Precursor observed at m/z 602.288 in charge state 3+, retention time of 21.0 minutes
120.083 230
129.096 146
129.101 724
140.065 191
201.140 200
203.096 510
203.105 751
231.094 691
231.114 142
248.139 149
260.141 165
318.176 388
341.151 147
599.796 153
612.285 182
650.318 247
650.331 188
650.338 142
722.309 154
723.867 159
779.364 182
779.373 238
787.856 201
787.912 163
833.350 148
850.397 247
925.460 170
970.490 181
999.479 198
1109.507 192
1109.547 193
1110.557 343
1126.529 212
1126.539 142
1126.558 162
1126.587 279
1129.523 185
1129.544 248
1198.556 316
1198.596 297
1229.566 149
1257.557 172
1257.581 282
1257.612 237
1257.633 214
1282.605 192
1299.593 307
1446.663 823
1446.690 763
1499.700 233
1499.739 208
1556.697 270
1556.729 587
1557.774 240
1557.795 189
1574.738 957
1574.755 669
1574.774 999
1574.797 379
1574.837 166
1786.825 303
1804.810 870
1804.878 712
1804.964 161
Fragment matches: 120.083 (F immonium) | 203.105 (a2) | 231.094 (b2) | 318.176 (y3) | 341.151 (b3-H2O) | 599.796 (y10++) | 612.285 (y5) | 650.318 (y11++) | 723.867 (y12++) | 779.364 (y13-NH3++) | 787.856 (y13++) | 1109.507 (y9-H2O) | 1198.556 (y10) | 1282.605 (y11-NH3) | 1299.593 (y11) | 1446.690 (y12) | 1556.729 (y13-H2O) | 1557.774 (y13-NH3) | 1574.738 (y13) | 1804.810 (precursor)
Matches:
#1 TEQFTAMRDLYMKNG, 90%
Modifications: none | Matched intensity: 39% | Backbone bonds with an ion: 6 of 14 | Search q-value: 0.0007 | Order not shown by the fragments: T1-E2, A6-L10, Y11-M12, K13-G15

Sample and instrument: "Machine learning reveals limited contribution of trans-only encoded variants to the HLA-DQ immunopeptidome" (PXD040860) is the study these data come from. Sample origin: Homo sapiens. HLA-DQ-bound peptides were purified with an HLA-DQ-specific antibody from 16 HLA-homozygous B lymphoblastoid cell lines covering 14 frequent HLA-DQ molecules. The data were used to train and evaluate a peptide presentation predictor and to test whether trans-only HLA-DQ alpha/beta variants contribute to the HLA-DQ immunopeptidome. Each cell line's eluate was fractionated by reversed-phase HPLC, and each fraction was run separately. Recorded for this sample: run type: fraction series; strain: IHW09063; material: HLA-homozygous B lymphoblastoid cells; medium: RPMI with 15% fetal bovine serum and sodium pyruvate; extract: HLA-DQ-bound peptides (SPVL3 antibody affinity eluate); fraction: RP-HPLC fraction 21. Protease digestion: not performed. Instrument of acquisition: TripleTOF 5600.